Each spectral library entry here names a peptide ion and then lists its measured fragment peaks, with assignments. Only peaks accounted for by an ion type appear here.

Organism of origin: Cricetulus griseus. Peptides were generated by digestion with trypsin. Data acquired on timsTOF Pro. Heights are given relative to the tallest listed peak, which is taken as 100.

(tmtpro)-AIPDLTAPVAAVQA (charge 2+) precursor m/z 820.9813
(1253.738;9) <b10>
(1182.704;11) <b9>
(1083.633;7) <b8>
(986.582;100) <b7>
(968.573;54) <b7-H2O>
(958.591;3) <a7>
(915.545;38) <b6>
(897.533;40) <b6-H2O>
(814.496;23) <b5>
(701.411;25) <b4>
(655.374;6) <y7>
(489.334;34) <b2>
(376.252;7) <b1>
(339.201;11) <internal-APVA>
(268.166;11) <internal-APV>
(218.111;4) <y2>
Chance of being right: 0.99